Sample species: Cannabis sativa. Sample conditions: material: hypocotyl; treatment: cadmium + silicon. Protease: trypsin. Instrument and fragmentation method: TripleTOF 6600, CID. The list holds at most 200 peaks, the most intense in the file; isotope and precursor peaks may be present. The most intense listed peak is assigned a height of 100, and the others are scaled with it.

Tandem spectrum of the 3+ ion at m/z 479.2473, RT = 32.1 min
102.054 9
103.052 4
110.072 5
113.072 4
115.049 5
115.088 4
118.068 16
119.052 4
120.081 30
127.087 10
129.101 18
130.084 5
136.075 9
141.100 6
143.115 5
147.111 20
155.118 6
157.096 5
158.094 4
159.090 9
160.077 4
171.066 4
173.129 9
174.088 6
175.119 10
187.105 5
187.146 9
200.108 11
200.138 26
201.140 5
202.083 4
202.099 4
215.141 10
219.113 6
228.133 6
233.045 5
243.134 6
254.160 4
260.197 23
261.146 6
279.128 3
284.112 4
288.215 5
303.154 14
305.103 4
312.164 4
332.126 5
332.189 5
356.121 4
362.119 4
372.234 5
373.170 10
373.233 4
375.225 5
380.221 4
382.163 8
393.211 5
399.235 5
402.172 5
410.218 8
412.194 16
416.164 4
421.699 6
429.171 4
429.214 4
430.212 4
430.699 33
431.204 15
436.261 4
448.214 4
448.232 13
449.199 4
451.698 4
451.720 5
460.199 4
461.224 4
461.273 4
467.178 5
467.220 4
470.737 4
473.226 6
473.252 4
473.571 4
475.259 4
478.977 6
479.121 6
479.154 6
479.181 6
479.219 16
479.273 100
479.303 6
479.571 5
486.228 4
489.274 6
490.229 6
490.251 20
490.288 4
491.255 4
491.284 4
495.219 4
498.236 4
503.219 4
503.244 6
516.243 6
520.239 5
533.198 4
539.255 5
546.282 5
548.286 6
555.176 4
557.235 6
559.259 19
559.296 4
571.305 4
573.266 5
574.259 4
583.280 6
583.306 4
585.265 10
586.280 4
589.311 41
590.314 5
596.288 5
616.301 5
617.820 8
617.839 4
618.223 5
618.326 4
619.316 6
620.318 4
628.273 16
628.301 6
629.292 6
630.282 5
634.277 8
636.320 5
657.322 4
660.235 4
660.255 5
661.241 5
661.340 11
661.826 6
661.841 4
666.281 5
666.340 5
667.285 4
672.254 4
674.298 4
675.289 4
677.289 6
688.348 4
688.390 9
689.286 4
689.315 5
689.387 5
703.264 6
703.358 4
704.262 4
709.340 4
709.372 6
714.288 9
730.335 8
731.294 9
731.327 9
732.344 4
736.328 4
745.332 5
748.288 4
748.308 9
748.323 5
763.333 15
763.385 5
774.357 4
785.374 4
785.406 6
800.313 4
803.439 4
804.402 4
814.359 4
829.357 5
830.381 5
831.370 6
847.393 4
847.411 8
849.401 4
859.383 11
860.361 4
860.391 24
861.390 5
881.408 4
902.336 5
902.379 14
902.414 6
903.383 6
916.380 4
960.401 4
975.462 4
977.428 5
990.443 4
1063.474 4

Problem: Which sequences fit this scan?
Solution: NSARGFDVVDDIK
Est. probability: 0.99
Not ruled out: none

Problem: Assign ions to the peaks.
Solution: 120.081: immonium F | 129.101: y1-H2O | 130.084: y1-NH3 | 147.111: y1 | 174.088: a2 | 202.083: b2 | 260.197: y2 | 375.225: y3 | 393.211: y7-H2O²⁺ | 412.194: b4-NH3 | 429.214: b4 | 473.226: y4-NH3 | 473.571: precursor-NH3³⁺ | 490.251: y4 | 491.255: y4 iso1 | 571.305: y5-H2O | 589.311: y5 | 590.314: y5 iso1 | 617.820: y11²⁺ | 618.326: y11²⁺ iso1 | 661.340: y12²⁺ | 661.841: y12²⁺ iso1 | 688.390: y6 | 730.335: b7-H2O | 748.323: b7 | 785.406: y7-H2O | 830.381: b8-NH3 | 847.411: b8

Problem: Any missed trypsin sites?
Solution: Missed cleavage count: 1; located after R4.